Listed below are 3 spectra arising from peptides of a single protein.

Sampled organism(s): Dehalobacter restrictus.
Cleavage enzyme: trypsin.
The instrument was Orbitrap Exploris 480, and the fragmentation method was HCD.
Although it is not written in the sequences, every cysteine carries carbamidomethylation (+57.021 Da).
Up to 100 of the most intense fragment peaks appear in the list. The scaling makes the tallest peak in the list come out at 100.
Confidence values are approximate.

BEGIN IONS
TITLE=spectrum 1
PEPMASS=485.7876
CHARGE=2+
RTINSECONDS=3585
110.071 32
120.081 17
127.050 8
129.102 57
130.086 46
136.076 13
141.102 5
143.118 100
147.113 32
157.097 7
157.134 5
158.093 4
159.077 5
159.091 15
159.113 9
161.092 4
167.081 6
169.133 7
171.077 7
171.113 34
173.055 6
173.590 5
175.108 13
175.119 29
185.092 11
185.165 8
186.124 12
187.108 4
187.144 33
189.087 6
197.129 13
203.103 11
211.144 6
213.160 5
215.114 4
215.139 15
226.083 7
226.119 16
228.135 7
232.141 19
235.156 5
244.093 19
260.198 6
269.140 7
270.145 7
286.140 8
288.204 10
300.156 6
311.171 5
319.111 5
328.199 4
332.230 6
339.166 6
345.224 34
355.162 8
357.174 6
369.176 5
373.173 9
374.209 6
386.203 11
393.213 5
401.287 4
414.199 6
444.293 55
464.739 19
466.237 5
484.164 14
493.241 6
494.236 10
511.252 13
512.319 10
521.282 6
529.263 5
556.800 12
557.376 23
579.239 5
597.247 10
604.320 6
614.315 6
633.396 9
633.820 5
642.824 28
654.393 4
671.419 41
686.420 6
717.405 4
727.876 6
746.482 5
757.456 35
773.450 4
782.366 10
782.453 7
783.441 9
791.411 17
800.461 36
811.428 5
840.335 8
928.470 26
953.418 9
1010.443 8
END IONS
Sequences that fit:
#1 GLENLVIGR [99%]
Identified fragments: 143.118 (a2), 158.093 (y1-NH3), 171.113 (b2), 175.119 (y1), 215.114 (y2-NH3), 232.141 (y2), 300.156 (b3), 328.199 (y3-NH3), 345.224 (y3), 386.203 (a4), 414.199 (b4), 444.293 (y4), 557.376 (y5), 654.393 (y6-NH3), 671.419 (y6), 782.453 (y7-H2O), 783.441 (y7-NH3), 800.461 (y7)

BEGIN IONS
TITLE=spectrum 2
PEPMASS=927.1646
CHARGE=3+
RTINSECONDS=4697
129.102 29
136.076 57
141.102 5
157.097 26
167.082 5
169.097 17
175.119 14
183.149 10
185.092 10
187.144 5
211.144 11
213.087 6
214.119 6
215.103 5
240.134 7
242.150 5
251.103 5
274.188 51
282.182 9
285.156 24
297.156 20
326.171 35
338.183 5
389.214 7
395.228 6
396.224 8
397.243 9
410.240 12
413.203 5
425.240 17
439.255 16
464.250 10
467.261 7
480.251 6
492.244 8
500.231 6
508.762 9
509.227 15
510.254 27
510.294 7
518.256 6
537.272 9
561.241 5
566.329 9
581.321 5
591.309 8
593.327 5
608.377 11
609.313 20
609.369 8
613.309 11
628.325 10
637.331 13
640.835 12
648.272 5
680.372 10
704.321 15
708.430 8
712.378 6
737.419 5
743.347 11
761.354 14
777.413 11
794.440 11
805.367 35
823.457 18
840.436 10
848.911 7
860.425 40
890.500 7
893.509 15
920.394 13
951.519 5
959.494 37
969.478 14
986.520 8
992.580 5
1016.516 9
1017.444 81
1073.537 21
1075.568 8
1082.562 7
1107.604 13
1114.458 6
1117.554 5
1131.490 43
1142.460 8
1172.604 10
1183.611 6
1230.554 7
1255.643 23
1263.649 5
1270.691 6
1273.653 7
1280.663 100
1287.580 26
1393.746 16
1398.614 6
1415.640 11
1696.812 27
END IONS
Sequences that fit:
#1 [Gln->pyro-Glu]-QPHQSSIVVGGVTILPTLEQVFQYR [99%]
Identified fragments: 136.076 (imm(Y)), 175.119 (y1), 214.119 (int. VGG), 338.183 (y2), 480.251 (b9(2+)), 508.762 (b10(2+)), 537.272 (b11(2+)), 561.241 (b5), 613.309 (y4), 628.325 (b13-H2O(2+)), 637.331 (b13(2+)), 640.835 (y10(2+)), 648.272 (b6), 712.378 (y5), 743.347 (b7-H2O), 761.354 (b7), 840.436 (y6), 860.425 (b8), 951.519 (y17-H2O(2+)), 959.494 (b9), 969.478 (y7), 1016.516 (b10), 1073.537 (b11), 1075.568 (b21-NH3(2+)), 1082.562 (y8), 1172.604 (b12), 1183.611 (y9), 1255.643 (b13-H2O), 1273.653 (b13), 1280.663 (y10), 1393.746 (y11)
Looks chimeric with: GVQPLLDAVVDYMPSPLDVPAIQGVNPDTGEEDVR (4+), giving 157.097 (b2), 274.188 (y2), 285.156 (b3), 389.214 (y3), 518.256 (y4), 608.377 (b6), 704.321 (y6), 794.440 (b8), 805.367 (y7), 893.509 (b9), 920.394 (y8), 992.580 (b10), 1017.444 (y9), 1107.604 (b11), 1131.490 (y10), 1230.554 (y11), 1287.580 (y12), 1415.640 (y13), 1696.812 (y16)

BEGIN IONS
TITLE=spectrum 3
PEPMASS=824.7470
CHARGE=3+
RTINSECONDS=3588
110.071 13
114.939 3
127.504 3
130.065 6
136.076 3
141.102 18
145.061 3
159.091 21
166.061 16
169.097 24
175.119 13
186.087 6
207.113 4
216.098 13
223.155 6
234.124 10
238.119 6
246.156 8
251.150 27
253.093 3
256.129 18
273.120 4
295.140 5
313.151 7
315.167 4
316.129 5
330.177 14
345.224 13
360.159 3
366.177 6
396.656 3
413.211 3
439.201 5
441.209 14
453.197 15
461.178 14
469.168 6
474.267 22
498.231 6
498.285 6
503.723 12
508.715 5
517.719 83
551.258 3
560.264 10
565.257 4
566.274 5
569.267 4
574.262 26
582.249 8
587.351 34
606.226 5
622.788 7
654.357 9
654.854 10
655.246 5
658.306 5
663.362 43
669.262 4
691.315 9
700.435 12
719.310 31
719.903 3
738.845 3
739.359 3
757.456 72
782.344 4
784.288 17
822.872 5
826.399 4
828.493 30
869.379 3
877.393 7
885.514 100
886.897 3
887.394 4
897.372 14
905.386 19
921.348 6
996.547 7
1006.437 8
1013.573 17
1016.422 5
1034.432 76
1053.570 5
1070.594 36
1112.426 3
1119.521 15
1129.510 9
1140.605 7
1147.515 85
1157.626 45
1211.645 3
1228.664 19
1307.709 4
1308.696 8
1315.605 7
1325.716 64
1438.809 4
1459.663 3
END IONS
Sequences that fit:
#1 IHDTDHWEIPASGQGAGLIEVAR [99%]
Identified fragments: 110.071 (imm(H)), 141.102 (int. PA-CO), 145.061 (int. SG), 159.091 (imm(W)), 169.097 (int. PA), 175.119 (y1), 186.087 (int. GQ), 216.098 (int. ASG), 223.155 (a2), 238.119 (int. PAS-H2O), 246.156 (y2), 251.150 (b2), 253.093 (int. HD), 256.129 (int. PAS), 273.120 (int. SGQ), 313.151 (int. PASG), 316.129 (int. WE), 345.224 (y3), 360.159 (b6(2+)), 366.177 (b3), 441.209 (int. PASGQ), 453.197 (b7(2+)), 469.168 (int. HDTD), 474.267 (y4), 498.231 (int. PASGQG), 498.285 (y10-H2O(2+)), 508.715 (b8-H2O(2+)), 517.719 (b8(2+)), 565.257 (b9-H2O(2+)), 566.274 (int. HWEI), 574.262 (b9(2+)), 582.249 (b5), 587.351 (y5), 622.788 (b10(2+)), 654.357 (y14-H2O(2+)), 654.854 (y14-NH3(2+)), 658.306 (b11(2+)), 663.362 (y14(2+)), 691.315 (a6), 700.435 (y6), 719.310 (b6), 719.903 (y15(2+)), 757.456 (y7), 822.872 (b15(2+)), 828.493 (y8), 877.393 (a7), 885.514 (y9), 886.897 (b17(2+)), 887.394 (b17(2+) M+1), 905.386 (b7), 996.547 (y10-NH3), 1006.437 (a8), 1013.573 (y10), 1016.422 (b8-H2O), 1034.432 (b8), 1053.570 (y11-NH3), 1070.594 (y11), 1119.521 (a9), 1129.510 (b9-H2O), 1140.605 (y12-NH3), 1147.515 (b9), 1157.626 (y12), 1211.645 (y13-NH3), 1228.664 (y13), 1307.709 (y14-H2O), 1308.696 (y14-NH3), 1315.605 (b11), 1325.716 (y14), 1438.809 (y15), 1459.663 (b13)

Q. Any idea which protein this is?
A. Nickel-dependent hydrogenase large subunit (GQ588_03000, A0A857DEJ3).

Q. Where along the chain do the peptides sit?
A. GLENLVIGR (41-49), QPHQSSIVVGGVTILPTLEQVFQYR (197-221), IHDTDHWEIPASGQGAGLIEVAR (410-432).

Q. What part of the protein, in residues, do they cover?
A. 57 of the 521 residues, or 11%.